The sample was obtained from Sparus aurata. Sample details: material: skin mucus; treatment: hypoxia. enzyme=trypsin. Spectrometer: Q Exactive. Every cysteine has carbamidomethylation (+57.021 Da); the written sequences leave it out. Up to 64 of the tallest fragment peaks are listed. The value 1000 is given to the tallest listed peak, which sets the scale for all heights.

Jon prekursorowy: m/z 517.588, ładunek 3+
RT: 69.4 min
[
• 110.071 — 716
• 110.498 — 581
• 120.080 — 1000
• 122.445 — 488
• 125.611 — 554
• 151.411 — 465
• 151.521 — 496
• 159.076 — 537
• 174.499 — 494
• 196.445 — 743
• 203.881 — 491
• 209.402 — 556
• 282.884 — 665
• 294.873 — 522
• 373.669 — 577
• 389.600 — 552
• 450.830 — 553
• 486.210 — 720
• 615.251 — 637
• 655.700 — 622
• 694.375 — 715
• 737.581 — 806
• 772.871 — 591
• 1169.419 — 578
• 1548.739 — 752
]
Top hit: HYNAELESVDFVK
Posterior probability: 90%
Mods: none | Chemical formula: C70H103N17O23 | Cleavages seen: 3 of 12 | Taxon: Sparus aurata | Residues the ladder does not order: H1-A4, L6-E7, S8-K13
Matched peaks:
694.375: y_6
486.210: b_4
615.251: b_5
110.071: immonium H
120.080: immonium F